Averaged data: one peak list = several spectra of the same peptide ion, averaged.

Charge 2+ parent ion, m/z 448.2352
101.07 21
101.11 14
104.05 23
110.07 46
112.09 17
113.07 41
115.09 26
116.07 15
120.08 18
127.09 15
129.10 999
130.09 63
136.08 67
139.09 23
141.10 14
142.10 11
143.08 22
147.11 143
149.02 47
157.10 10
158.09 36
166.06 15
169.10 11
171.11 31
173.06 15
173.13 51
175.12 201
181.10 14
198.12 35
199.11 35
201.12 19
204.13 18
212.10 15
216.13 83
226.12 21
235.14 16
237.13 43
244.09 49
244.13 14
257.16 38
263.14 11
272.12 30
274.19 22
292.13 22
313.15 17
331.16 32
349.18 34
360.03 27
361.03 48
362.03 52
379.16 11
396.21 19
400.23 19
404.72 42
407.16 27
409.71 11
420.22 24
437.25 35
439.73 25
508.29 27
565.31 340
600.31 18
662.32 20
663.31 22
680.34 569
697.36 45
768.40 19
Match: SKDGAYVR
Certainty: 0.99
Calculated mass: 894.4559 Da; Matched intensity: 47%; Cleavages seen: 7 of 7; Source protein: Pyruvate dehydrogenase E1 component (aceE, P0AFG8)
Annotation:
175.12  y1
274.19  y2
437.25  y3
508.29  y4
565.31  y5
680.34  y6
404.72  y7^2
216.13  b2
331.16  b3
158.09  y1-NH3
257.16  y2-NH3
420.22  y3-NH3
662.32  y6-H2O
663.31  y6-NH3
396.21  y7-NH3^2
198.12  b2-H2O
199.11  b2-NH3
313.15  b3-H2O
173.06  DG internal
235.14  YV-CO internal
244.09  DGA internal
244.13  KD internal
263.14  YV internal
292.13  GAY internal
407.16  DGAY internal
101.11  imm. K
112.09  imm. R-NH3
136.08  imm. Y

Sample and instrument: The sample was obtained from Escherichia coli. Frag. method: HCD.